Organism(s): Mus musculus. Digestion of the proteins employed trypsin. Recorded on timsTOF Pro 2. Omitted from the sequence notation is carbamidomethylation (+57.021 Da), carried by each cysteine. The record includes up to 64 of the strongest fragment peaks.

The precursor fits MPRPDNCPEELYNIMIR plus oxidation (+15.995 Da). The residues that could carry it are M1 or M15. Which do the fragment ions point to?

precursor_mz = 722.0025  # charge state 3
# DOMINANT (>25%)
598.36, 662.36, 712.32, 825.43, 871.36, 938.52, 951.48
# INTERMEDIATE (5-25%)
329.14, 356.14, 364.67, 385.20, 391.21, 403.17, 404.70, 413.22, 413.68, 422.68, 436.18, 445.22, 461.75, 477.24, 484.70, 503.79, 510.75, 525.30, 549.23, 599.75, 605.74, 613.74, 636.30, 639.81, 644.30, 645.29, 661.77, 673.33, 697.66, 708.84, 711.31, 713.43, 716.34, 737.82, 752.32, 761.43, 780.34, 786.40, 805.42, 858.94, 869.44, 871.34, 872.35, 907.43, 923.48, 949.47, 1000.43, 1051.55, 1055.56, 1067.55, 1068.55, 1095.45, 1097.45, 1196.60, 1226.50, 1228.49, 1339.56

Position of the modification: M15. Written out: MPRPDNCPEELYNIM[+15.9949]IR. Checked against y(5)+ at 662.36, y(6)+ at 825.43 and y(7)+ at 938.52: M15 fits, no fit for M1.

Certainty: 99%
Peak assignments: PEE internal 356.14, b(3)+ 385.20, y(6)-NH3++ 404.70, y(6)++ 413.22, b(7)++ 436.18, b(8)++ 484.70, b(9)++ 549.23, y(5)-CH4SO+ 598.36, b(10)++ 613.74, b(11)-NH3++ 661.77, y(5)+ 662.36, b(6)+ 711.31, precursor-NH3+++ 716.34, y(6)-CH4SO+ 761.43, y(6)+ 825.43, b(7)+ 871.36, y(7)+ 938.52, y(8)+ 1067.55, b(9)+ 1097.45, y(9)+ 1196.60, b(10)+ 1226.50, b(11)+ 1339.56